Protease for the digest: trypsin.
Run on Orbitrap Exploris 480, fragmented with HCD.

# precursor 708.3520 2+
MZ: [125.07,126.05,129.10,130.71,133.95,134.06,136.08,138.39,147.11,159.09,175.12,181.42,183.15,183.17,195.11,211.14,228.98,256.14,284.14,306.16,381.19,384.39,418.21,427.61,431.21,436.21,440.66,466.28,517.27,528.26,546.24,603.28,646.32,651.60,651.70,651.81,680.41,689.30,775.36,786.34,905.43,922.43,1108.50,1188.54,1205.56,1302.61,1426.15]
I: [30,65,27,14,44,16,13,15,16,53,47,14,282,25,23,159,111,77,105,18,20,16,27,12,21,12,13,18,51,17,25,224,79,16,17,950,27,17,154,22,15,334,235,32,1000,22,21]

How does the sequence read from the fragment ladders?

The neutral mass is 1414.689 Da for the 2+ precursor at m/z 708.3520.

y ions read from the C-terminal end; the starting point is water plus a proton (19.018):
y1 175.12: +156.10 = R
y3 418.21: +243.09 = perhaps D + Q, or E + N, or G + W (order unknown)
y4 517.27: +99.06 = V
y5 646.32: +129.05 = E
y6 775.36: +129.04 = E
y7 922.43: +147.07 = F
y8 1108.50: +186.07 = W
y9 1205.56: +97.06 = P
y10 1302.61: +97.05 = P
What remains between the final y ion and the whole peptide (MH+)? 113.09 = L/I

From these steps alone: LPPWFEEV{243.09}R. L is written for L/I.

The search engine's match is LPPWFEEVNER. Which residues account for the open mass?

Gap 243.09 -> NE (243.086)
Peptide mass: 1414.688 Da (calculated).

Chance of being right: 0.99
Annotated peaks: 159.09 [imm. W], 175.12 [y1], 183.15 [a2], 195.11 [PP internal], 211.14 [b2], 256.14 [PW-CO internal], 284.14 [PW internal], 381.19 [PPW internal], 418.21 [y3], 431.21 [PWF internal], 517.27 [y4], 528.26 [PPWF internal], 546.24 [y8-NH3^2], 603.28 [y9^2], 646.32 [y5], 651.81 [y10^2], 775.36 [y6], 922.43 [y7], 1108.50 [y8], 1188.54 [y9-NH3], 1205.56 [y9], 1302.61 [y10]